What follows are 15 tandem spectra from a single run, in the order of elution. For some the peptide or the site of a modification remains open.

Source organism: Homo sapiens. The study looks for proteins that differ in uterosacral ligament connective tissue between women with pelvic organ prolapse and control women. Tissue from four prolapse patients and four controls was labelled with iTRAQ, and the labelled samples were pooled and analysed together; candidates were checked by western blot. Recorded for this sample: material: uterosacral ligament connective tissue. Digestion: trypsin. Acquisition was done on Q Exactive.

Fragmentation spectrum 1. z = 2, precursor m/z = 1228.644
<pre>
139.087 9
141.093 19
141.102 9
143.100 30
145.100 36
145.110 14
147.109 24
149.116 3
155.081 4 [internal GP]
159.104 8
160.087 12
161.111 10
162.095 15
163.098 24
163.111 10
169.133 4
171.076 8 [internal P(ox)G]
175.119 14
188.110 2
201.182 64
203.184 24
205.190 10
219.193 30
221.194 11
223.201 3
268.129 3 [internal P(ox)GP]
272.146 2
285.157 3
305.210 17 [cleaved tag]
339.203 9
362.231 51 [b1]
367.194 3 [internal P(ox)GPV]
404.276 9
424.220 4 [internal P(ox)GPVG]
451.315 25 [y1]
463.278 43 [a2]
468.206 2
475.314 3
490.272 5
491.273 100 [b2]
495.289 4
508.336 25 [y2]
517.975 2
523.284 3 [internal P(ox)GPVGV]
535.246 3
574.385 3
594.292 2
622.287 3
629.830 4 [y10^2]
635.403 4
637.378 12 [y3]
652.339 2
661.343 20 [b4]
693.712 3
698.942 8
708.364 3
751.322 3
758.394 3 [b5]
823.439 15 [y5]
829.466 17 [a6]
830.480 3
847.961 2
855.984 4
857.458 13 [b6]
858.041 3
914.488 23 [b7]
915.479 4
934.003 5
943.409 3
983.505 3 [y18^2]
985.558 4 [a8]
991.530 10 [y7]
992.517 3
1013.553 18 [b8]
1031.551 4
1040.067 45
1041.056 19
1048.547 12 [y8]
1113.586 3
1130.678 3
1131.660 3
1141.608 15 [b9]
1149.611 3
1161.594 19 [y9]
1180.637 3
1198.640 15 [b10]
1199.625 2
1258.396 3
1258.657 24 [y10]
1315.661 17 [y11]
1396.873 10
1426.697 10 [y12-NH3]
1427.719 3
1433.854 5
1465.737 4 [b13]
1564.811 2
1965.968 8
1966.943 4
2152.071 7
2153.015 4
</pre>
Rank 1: (itraq8)-GEP(ox)GPVGVQGPP(ox)GPAGEEGK(itraq8)
Confidence in the match: 75%

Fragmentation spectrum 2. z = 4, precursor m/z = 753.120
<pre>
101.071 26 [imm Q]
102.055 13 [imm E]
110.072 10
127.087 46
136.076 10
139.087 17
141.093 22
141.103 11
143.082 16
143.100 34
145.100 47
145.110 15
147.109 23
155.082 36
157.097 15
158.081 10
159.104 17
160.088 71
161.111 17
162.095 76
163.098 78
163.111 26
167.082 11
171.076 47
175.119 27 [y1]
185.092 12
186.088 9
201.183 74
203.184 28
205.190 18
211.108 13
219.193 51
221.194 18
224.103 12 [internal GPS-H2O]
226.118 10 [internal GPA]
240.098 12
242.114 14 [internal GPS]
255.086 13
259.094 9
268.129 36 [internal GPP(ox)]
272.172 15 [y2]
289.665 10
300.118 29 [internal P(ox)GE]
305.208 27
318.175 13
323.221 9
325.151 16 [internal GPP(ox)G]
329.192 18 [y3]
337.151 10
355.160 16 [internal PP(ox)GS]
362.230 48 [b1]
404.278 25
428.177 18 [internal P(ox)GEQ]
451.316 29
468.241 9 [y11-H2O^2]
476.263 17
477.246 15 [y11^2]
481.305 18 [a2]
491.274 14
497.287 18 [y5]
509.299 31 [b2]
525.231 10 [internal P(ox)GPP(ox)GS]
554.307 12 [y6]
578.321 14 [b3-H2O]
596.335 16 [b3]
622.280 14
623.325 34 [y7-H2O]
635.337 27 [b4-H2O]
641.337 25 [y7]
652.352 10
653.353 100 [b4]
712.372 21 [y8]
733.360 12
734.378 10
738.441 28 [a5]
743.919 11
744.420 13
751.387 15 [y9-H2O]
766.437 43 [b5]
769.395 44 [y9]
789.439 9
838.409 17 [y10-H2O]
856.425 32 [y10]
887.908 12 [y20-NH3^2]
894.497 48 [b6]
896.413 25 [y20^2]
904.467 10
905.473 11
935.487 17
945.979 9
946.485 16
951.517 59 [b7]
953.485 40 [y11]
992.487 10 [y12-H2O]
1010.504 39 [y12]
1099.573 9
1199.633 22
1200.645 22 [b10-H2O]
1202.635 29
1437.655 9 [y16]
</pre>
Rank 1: (itraq8)-GFSGLQGPP(ox)GPP(ox)GSP(ox)GEQGPSGASGPAGPR
Confidence in the match: 55%
Other candidates: (itraq8)-GFSGLQGPP(ox)GP(ox)P(ox)GSPGEQGPSGASGPAGPR - 5%

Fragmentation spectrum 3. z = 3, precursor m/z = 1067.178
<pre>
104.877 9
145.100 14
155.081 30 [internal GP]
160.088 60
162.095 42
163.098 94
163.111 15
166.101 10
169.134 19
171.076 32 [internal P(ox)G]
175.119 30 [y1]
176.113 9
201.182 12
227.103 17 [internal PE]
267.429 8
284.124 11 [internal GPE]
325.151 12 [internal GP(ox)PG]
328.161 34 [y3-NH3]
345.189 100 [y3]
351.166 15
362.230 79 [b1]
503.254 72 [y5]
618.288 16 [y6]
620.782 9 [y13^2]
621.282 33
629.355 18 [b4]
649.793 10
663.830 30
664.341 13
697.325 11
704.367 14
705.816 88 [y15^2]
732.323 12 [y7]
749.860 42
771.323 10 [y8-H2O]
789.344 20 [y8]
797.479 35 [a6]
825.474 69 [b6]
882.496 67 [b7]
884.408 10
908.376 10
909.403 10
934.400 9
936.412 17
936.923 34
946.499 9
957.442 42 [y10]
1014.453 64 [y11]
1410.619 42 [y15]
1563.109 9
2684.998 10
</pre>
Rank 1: (itraq8)-GPP(ox)GPVGP(ox)PGSNGPVGEP(ox)GPEGPAGNDGTP(ox)GR
Confidence in the match: 20%
Other candidates: (itraq8)-GP(ox)PGPVGPP(ox)GSNGPVGEP(ox)GPEGPAGNDGTP(ox)GR - 20%

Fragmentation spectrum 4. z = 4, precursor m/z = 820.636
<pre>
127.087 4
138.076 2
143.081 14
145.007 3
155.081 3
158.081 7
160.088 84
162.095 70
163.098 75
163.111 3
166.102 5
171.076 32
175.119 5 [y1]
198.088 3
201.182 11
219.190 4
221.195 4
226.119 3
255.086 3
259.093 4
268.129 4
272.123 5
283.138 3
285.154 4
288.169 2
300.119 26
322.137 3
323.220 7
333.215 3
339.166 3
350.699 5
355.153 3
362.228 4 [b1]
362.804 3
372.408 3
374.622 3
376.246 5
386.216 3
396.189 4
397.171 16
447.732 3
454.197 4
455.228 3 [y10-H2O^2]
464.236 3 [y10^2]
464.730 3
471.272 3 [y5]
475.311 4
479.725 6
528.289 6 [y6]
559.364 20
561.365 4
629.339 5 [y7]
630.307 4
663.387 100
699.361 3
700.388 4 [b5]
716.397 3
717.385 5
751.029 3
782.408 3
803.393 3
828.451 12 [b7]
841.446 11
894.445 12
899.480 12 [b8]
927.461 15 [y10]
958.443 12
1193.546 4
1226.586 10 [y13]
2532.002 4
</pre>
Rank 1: (itraq8)-GPP(ox)GAAGAP(ox)GP(ox)QGFQGPAGEP(ox)GEP(ox)GQTGPAGAR
Confidence in the match: 20%
Other candidates: (itraq8)-GPP(ox)GAAGAP(ox)GPQGFQGP(ox)AGEP(ox)GEP(ox)GQTGPAGAR - 15%

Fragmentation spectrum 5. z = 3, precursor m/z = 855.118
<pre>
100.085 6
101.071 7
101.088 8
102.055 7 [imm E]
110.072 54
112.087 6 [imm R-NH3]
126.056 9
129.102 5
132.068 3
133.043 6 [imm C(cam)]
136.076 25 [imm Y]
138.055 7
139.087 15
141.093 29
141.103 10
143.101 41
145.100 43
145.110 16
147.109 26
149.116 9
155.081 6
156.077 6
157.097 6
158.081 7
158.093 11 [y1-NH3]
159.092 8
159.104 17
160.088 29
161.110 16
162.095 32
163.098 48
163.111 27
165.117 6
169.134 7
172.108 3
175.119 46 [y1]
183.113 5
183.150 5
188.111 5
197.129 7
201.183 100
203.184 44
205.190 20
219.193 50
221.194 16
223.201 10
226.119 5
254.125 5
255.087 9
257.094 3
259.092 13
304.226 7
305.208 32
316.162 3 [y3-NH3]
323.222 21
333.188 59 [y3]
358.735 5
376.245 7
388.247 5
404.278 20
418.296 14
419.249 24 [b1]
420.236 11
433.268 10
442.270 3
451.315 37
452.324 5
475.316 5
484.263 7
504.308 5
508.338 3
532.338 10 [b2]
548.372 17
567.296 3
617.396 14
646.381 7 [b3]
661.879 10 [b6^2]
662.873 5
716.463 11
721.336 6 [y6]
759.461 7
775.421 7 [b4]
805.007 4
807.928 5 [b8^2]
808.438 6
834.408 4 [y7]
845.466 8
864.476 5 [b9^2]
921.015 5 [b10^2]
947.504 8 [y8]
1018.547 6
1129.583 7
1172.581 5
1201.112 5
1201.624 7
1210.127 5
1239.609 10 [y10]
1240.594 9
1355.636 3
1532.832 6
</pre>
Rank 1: (itraq8)-NLNEK(itraq8)DYELLC(cam)LDGTR via the M+2 peak
Confidence in the match: 99%
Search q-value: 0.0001
Protein's organism: Homo sapiens

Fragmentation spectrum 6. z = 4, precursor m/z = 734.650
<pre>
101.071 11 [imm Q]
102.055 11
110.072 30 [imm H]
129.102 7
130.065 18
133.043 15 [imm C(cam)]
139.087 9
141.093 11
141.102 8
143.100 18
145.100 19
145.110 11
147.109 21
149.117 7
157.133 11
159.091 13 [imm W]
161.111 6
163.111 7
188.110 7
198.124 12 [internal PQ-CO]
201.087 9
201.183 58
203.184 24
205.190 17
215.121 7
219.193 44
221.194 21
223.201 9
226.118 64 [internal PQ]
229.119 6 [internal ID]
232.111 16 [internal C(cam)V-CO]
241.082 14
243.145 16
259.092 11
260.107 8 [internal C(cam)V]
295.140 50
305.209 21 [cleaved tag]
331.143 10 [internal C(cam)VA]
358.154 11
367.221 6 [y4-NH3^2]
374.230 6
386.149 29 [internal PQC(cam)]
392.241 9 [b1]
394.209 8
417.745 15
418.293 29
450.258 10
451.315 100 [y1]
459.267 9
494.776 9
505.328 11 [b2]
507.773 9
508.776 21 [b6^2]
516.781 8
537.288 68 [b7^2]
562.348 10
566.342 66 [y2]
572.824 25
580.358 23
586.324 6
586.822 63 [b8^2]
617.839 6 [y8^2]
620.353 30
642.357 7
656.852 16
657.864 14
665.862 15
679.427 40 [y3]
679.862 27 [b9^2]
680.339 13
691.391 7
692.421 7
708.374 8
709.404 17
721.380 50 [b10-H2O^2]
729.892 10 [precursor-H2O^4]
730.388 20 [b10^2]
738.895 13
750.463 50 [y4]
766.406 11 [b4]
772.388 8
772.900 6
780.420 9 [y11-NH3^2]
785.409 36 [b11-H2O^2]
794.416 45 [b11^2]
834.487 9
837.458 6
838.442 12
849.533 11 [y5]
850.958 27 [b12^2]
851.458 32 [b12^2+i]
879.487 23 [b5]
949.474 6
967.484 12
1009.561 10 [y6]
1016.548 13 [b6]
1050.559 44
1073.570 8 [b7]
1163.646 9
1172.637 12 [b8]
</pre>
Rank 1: (itraq8)-SITC(cam)IHGVWTQLPQC(cam)VAIDK(itraq8) via the M+1 peak
Confidence in the match: 99%
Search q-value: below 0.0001
Protein's organism: Homo sapiens

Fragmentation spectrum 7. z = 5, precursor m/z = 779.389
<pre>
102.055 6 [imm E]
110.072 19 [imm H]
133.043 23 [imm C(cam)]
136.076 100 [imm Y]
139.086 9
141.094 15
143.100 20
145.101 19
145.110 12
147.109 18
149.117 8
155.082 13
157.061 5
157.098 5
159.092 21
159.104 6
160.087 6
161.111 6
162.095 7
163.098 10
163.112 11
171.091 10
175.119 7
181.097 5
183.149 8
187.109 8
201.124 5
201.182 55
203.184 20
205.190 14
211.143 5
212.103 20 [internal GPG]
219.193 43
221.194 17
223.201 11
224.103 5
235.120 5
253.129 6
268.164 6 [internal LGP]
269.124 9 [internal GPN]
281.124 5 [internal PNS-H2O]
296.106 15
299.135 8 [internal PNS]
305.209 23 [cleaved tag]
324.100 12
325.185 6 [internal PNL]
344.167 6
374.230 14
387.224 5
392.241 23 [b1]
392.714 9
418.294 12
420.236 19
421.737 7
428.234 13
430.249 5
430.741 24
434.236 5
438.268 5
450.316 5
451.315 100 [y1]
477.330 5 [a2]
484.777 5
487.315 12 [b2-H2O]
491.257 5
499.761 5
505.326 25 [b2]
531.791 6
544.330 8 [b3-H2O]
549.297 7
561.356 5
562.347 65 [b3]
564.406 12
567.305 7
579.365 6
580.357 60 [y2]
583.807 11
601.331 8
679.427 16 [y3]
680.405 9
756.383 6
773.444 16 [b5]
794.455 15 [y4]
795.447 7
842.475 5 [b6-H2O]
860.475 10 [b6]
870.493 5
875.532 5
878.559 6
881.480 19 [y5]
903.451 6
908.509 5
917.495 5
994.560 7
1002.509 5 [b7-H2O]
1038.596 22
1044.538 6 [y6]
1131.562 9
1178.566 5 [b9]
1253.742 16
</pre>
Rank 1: (itraq8)-SLGPNSC(cam)SAN(deam)GPGLYLIHGPNLYC(cam)YSDVEK(itraq8) via the M+1 peak
Confidence in the match: 60%
Other candidates: (itraq8)-SLGPNSC(cam)SANGPGLYLIHGPNLYC(cam)YSDVEK(itraq8) via the M+2 peak - 20%; (itraq8)-SLGPNSC(cam)SANGPGLYLIHGPN(deam)LYC(cam)YSDVEK(itraq8) via the M+1 peak - 10%
Protein's organism: Homo sapiens

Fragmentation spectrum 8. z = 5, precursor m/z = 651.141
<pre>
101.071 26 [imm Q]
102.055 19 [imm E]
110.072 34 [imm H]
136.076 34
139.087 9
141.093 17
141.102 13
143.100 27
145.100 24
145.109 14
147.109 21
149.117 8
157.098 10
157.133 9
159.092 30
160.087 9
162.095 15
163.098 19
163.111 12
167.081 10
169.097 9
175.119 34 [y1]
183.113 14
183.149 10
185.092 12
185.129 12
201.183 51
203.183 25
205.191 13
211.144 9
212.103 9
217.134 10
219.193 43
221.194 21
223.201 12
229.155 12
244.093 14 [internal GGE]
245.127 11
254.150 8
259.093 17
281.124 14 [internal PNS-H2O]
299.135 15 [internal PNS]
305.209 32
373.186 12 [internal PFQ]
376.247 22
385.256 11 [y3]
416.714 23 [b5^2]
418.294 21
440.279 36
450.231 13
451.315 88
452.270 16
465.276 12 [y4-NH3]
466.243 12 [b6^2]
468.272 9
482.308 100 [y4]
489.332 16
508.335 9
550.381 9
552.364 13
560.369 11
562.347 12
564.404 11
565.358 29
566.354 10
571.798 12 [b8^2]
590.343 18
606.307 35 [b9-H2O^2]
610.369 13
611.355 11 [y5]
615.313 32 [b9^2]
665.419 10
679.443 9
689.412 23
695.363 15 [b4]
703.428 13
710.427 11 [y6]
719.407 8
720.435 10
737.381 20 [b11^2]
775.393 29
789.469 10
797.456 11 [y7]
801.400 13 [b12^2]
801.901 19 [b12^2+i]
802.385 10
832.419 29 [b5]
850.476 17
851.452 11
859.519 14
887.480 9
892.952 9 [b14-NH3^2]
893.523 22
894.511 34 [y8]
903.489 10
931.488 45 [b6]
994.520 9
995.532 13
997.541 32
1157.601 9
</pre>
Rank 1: (itraq8)-FGGEHVPNSPFQVTALAGDQPSVQ(deam)PPLR via the M+1 peak
Confidence in the match: 65%
Other candidates: (itraq8)-FGGEHVPNSPFQVTALAGDQPSVQPPLR via the M+2 peak - 15%; (itraq8)-FGGEHVPNSPFQVTALAGDQ(deam)PSVQPPLR via the M+1 peak - 5%
Protein's organism: Homo sapiens

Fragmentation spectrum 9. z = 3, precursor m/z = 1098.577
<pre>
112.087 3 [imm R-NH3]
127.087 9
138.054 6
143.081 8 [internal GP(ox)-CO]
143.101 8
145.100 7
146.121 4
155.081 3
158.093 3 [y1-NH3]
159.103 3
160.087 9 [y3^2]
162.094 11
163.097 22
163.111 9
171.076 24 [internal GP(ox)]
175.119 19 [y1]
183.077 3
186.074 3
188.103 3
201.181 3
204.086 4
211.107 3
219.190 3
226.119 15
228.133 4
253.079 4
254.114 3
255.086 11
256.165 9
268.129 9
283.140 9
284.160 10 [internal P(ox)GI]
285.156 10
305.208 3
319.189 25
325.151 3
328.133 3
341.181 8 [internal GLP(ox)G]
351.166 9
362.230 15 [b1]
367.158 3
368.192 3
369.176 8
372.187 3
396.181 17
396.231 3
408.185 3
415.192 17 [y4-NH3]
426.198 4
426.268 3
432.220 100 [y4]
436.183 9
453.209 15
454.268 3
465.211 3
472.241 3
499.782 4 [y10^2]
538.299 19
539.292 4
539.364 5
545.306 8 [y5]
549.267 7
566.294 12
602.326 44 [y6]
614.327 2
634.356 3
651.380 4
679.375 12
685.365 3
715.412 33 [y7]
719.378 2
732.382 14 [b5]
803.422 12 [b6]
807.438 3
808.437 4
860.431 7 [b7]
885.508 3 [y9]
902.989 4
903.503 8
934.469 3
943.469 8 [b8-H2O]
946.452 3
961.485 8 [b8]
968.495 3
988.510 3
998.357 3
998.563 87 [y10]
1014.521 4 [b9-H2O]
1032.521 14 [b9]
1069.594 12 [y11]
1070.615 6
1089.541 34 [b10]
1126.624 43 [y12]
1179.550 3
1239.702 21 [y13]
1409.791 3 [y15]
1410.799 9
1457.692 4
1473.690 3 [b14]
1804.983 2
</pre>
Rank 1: (itraq8)-GPSGEAGTAGP(ox)P(ox)GTP(ox)GP(ox)QGLLGAP(ox)GILGLP(ox)GSR
Confidence in the match: 35%

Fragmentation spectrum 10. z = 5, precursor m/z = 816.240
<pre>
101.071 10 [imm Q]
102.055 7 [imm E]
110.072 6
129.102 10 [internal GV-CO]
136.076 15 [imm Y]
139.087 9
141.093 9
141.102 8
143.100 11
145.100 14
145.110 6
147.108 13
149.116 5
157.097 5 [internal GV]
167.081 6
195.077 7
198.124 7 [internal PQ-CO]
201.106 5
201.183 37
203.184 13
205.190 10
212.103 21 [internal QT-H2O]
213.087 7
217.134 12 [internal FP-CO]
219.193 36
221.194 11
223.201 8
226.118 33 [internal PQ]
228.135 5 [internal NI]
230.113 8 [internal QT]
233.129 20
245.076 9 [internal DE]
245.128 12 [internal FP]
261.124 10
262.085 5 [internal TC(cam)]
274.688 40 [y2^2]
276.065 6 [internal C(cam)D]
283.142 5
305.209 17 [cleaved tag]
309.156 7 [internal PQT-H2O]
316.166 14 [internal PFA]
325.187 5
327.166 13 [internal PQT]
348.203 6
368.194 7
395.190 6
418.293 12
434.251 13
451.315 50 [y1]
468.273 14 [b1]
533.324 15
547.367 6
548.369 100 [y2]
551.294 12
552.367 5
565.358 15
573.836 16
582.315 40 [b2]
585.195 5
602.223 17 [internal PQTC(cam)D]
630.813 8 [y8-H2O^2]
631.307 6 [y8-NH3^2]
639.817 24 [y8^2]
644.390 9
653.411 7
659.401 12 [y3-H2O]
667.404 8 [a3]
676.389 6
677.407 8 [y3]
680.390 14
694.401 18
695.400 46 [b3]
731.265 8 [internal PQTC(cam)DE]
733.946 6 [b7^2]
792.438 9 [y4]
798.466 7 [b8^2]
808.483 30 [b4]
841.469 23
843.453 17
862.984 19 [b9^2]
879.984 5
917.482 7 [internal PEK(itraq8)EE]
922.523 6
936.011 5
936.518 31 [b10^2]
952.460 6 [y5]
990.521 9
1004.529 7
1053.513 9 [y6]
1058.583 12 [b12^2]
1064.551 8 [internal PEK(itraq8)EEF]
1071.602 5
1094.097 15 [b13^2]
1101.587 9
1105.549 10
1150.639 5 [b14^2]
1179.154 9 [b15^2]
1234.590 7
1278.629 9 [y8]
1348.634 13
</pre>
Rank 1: (itraq8)-YNILPEK(itraq8)EEFPFALGVQTLPQTC(cam)DEPK(itraq8) via the M+1 peak
Confidence in the match: 95%
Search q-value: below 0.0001
Protein's organism: Homo sapiens

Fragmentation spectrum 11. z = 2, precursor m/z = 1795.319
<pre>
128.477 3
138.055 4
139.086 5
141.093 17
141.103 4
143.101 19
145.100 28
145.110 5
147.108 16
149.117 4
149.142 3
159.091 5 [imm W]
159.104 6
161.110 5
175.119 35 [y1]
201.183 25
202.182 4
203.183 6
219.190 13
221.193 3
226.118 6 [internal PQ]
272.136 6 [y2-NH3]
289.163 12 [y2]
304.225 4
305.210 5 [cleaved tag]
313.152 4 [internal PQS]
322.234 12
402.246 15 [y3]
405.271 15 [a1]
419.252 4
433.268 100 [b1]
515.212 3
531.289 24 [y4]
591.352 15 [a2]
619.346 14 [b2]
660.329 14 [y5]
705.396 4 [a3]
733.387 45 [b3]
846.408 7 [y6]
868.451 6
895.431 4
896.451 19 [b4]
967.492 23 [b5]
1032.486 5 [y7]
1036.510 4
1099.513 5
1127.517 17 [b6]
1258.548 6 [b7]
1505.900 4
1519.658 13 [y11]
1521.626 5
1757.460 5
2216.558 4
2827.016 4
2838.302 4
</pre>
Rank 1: (itraq8)-QWNYAC(cam)MPTPQSLGEPTEC(cam)WWEEINR via the M+3 peak
Confidence in the match: 98%
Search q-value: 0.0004
Protein's organism: Homo sapiens

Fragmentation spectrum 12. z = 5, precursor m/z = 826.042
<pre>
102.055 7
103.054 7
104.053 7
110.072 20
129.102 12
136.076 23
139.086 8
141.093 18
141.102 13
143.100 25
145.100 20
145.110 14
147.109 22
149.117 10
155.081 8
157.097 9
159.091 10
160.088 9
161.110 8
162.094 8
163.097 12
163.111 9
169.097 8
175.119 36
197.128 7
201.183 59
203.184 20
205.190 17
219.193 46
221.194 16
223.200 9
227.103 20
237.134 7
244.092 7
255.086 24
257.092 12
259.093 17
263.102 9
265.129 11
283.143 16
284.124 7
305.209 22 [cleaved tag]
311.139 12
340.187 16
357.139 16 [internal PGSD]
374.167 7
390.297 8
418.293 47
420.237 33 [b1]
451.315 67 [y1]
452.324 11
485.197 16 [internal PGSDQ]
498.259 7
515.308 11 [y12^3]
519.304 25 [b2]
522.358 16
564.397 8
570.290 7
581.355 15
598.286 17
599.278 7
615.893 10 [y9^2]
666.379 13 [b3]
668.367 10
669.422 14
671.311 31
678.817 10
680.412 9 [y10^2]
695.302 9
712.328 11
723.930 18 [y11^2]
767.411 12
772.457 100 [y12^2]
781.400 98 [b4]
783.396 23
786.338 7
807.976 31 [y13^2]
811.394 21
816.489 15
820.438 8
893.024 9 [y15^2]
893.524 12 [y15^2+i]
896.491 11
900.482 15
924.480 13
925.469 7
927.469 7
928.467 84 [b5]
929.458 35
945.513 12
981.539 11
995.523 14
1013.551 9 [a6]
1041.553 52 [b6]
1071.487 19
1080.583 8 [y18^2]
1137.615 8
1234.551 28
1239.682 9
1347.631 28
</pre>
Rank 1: (itraq8)-DVFDFIPGSDQLNVISC(cam)QGLAPSQ(deam)GRPGLSLVK(itraq8) via the M+2 peak
Confidence in the match: 90%
Protein's organism: Homo sapiens

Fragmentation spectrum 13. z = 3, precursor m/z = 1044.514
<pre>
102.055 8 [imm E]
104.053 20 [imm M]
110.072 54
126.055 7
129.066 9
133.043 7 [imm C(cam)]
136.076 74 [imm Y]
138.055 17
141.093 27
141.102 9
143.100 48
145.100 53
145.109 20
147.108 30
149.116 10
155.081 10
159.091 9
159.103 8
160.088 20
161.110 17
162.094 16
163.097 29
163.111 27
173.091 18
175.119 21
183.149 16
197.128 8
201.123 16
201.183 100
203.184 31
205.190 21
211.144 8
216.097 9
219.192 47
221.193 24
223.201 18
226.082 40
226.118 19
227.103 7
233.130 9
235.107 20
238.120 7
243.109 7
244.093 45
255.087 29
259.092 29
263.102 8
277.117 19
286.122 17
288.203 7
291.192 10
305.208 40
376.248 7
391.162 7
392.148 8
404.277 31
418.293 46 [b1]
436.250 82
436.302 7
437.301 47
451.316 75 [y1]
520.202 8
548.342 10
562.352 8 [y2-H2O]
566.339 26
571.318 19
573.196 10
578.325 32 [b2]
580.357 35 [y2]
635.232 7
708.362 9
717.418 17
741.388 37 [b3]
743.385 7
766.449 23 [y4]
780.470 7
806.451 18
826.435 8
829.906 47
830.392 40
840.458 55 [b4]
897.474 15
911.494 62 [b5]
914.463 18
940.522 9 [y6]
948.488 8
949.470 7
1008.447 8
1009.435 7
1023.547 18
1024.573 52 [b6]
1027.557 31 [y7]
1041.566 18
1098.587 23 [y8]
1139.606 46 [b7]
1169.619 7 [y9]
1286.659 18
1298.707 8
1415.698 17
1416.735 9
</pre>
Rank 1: (itraq8)-LC(cam)YVALDSEQEMAM(ox)AASSSSVEK(itraq8) via the M+1 peak
Confidence in the match: 60%
Other candidates: (itraq8)-LC(cam)YVALDSEQEM(ox)AMAASSSSVEK(itraq8) via the M+1 peak - 40%
Protein's organism: Homo sapiens

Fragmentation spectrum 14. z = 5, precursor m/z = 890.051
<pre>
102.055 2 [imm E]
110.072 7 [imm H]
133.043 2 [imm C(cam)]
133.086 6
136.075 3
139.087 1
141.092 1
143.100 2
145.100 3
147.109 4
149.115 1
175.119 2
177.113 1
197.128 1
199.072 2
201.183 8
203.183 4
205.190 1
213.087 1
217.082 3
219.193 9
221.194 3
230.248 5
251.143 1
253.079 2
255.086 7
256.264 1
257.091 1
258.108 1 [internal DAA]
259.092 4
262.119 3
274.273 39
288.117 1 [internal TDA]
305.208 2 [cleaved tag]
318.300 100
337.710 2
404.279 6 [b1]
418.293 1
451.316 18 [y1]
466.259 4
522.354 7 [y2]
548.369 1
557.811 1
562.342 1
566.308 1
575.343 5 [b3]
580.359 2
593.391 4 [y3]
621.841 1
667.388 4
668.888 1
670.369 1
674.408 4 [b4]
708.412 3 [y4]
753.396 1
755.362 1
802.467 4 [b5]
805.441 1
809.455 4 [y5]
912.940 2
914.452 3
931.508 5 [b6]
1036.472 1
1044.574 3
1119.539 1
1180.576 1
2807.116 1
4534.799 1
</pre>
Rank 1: (itraq8)-VGNVQELSELSEQVLETLHDAMHETLC(cam)P(ox)GVTDAAK(itraq8) via the M+1 peak
Confidence in the match: 80%
Other candidates: (itraq8)-VGNVQELSELSEQVLETLHDAM(ox)HETLC(cam)PGVTDAAK(itraq8) via the M+1 peak - 10%
Protein's organism: Homo sapiens

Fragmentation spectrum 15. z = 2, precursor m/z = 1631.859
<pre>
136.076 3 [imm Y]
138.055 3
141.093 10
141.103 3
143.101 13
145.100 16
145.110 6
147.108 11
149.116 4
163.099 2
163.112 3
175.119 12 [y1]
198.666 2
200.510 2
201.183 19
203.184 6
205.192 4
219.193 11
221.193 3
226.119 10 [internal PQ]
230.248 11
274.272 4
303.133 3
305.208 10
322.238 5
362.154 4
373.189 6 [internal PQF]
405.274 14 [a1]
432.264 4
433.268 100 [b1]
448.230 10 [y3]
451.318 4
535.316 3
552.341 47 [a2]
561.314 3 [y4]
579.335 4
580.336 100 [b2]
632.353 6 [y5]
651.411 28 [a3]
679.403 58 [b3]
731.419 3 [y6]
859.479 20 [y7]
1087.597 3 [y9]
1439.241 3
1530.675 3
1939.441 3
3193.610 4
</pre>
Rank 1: (itraq8)-QFVPQFISQLQNEFYLDQVALSWR via the M+2 peak
Confidence in the match: 85%
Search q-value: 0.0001
Protein's organism: Homo sapiens